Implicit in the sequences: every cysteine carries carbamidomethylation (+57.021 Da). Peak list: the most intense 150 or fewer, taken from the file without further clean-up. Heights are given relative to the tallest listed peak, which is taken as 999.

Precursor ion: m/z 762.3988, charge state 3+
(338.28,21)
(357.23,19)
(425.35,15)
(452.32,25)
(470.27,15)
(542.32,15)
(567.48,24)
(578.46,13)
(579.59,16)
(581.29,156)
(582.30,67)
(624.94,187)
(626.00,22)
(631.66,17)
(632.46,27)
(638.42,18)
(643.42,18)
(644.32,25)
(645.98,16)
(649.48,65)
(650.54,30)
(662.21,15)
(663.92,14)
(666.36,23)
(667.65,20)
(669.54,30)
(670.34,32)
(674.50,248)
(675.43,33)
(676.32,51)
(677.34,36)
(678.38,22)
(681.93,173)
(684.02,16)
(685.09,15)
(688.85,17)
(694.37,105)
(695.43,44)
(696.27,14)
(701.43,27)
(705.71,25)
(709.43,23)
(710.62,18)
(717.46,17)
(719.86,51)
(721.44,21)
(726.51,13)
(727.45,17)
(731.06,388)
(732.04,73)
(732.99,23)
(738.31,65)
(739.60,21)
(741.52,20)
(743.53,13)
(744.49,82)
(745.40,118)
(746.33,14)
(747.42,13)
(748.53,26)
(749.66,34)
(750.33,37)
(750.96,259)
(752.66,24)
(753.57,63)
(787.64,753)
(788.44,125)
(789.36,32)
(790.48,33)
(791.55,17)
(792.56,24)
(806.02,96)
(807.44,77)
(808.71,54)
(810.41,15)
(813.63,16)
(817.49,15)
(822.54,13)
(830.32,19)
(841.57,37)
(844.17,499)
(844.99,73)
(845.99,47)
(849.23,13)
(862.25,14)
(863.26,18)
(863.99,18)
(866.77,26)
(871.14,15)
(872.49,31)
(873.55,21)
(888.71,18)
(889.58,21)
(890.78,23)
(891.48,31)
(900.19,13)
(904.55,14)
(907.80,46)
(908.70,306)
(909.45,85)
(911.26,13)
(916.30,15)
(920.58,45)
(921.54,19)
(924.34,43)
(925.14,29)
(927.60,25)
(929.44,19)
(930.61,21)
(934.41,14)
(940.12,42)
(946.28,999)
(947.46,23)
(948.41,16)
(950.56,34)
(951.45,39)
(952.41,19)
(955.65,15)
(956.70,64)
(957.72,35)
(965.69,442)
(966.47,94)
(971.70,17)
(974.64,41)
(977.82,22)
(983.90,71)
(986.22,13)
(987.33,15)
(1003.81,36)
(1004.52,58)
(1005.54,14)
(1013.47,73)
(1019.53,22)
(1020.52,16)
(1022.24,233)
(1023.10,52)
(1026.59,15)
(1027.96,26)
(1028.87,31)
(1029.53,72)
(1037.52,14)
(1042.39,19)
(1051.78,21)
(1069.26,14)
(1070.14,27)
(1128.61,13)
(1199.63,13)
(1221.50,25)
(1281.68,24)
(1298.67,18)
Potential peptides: {"ELLNEILLVDDASEREELGK": 0.99}
Molecular formula: C98H165N25O37 | Calculated mass: 2284.1798 Da | Precursor error: -2.3 ppm | Explained intensity: 39% | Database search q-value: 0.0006
Explained peaks:
  581.29 b5-H2O
  624.94 y11²⁺
  674.50 y12²⁺
  681.93 y18³⁺
  694.37 b6-H2O
  731.06 y13²⁺
  787.64 y14²⁺
  844.17 y15²⁺
  908.70 y16²⁺
  965.69 y17²⁺
  1022.24 y18²⁺

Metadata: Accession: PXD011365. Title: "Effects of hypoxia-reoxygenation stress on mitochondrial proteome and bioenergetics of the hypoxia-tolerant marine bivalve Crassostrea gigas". The sample under study is from Magallana gigas. Sample conditions: material: gill mitochondria; extract: phosphoprotein-enriched mitochondrial proteins. The protein sample was treated with trypsin for digestion. Fragment m/z values are accurate only to about 0.5.